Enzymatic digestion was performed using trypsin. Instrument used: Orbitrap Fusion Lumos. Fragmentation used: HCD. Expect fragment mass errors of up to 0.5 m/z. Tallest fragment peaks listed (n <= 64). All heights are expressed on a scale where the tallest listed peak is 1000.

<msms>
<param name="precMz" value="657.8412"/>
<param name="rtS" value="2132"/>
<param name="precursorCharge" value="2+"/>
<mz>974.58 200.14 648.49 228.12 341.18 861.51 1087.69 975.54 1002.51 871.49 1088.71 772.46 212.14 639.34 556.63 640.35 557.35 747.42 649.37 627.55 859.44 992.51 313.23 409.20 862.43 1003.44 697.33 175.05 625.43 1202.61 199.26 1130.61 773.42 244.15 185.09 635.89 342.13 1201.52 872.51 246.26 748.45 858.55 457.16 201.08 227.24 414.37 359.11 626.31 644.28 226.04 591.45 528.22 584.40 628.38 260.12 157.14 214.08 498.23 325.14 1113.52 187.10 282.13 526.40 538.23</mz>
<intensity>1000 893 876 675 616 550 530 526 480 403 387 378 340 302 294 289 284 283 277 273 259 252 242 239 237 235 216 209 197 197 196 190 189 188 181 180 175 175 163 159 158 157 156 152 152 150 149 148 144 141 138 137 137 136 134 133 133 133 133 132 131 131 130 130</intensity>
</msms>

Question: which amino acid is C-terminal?
K = lysine.

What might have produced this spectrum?
IAQMVFSEYVK, probability 0.99

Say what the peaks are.
157.14  a2
185.09  b2
228.12  y2-H2O
246.26  y2
313.23  b3
409.20  y3
526.40  b5-NH3
538.23  y4
625.43  y5
648.49  prec-H2O²⁺
772.46  y6
773.42  y6 13C
871.49  y7
872.51  y7 13C
1002.51  y8
1003.44  y8 13C
1113.52  y9-NH3
1130.61  y9
1201.52  y10